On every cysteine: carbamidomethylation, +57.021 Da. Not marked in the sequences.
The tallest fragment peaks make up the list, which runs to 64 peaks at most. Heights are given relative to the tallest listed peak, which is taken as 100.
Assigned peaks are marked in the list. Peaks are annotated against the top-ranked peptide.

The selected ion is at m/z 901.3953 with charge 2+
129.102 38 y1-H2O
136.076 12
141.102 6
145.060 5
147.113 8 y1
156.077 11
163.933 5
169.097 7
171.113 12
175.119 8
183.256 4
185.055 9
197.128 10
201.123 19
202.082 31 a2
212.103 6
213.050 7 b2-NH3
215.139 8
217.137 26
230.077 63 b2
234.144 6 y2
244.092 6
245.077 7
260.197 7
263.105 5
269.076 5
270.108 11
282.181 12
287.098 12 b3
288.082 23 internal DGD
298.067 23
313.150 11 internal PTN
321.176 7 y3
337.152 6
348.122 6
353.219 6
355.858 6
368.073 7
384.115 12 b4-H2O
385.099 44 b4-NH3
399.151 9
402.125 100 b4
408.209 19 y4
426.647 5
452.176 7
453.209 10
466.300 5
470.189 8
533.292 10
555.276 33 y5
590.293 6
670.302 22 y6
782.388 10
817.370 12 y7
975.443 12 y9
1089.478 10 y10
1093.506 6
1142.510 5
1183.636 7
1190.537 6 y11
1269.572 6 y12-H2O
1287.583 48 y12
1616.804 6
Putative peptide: NDGDIPTNSAFDFSSSK
Probability correct: 99%
Mods: none
Precursor error: -2.3 ppm
Matched intensity: 60%
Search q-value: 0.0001
Protein match: Activator of stress genes 1 (ASG1, P40467)
Position in protein: 793-809
Protein's organism: Saccharomyces cerevisiae
Order not fixed by the main ion series: N1-D2, S9-A10

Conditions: Sample organism: Saccharomyces cerevisiae. The proteins were cleaved with trypsin. The mass spectrometer was Q Exactive HF.